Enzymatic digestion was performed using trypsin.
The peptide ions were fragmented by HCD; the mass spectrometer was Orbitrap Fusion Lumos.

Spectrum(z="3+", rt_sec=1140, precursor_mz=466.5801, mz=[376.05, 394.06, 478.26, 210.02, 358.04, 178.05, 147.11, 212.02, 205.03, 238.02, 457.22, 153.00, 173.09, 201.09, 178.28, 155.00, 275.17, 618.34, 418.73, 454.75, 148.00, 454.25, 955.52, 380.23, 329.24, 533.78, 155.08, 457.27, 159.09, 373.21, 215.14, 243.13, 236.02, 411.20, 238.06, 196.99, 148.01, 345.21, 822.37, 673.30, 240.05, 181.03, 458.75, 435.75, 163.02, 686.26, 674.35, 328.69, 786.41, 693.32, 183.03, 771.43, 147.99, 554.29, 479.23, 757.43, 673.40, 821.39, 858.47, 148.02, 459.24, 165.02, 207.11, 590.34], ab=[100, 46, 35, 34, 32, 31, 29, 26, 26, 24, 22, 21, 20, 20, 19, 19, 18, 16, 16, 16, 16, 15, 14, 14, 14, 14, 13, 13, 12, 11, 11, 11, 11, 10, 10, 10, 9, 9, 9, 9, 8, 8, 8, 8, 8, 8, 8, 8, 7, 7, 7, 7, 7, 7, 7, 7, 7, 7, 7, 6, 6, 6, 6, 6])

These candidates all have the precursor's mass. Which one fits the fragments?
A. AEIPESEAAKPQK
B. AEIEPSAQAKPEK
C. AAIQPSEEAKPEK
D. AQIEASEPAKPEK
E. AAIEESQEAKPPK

(B)
b and y ions matched in the spectrum: 5 for A, 7 for B, 2 for C, 2 for D and 1 for E.

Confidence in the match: 0.99
Fragment matches: y1 147.11, a2 173.09, b2 201.09, y3 373.21, y9++ 478.26, y10-H2O++ 533.78, y7 771.43, y8 858.47, y9 955.52